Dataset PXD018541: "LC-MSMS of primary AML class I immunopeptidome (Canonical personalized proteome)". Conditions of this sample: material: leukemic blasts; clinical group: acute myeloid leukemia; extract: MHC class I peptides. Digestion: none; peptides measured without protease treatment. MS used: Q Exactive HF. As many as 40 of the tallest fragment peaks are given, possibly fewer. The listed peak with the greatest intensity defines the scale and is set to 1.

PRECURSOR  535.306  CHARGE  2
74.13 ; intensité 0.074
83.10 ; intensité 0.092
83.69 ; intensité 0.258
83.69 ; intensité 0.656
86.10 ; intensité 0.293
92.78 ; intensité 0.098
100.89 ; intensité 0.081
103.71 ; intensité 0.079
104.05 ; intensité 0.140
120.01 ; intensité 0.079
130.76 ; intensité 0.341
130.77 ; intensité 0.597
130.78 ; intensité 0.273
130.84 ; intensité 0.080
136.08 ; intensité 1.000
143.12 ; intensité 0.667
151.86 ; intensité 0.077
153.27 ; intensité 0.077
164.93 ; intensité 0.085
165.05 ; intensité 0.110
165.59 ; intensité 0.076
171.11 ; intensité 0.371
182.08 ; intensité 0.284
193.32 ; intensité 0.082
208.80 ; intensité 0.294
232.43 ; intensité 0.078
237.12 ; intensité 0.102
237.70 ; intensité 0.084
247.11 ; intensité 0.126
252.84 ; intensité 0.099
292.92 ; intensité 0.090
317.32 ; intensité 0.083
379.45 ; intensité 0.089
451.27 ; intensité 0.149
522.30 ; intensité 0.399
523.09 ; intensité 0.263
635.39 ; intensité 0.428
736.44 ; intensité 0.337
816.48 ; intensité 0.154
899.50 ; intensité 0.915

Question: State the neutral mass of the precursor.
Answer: With 1.00728 as the proton mass, (m/z − 1.00728) × 2 = 1068.597 Da.

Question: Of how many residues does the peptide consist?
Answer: Residues: 9.

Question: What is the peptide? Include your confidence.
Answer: AVYTIALRY (99%)

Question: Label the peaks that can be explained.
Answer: y1 at 182.08 | y3 at 451.27 | y4 at 522.30 | y5 at 635.39 | y6 at 736.44 | y7 at 899.50 | b2 at 171.11 | a2 at 143.12 | immonium L/I at 86.10 | immonium Y at 136.08

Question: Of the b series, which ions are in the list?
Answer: b2.

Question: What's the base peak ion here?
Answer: What appears at m/z 136.08 is immonium Y, namely the immonium ion of tyrosine.

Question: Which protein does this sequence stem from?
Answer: CMP-sialic acid transporter (SLC35A1, P78382), residues 25 to 33.

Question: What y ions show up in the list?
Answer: y1, y3, y4, y5, y6 and y7.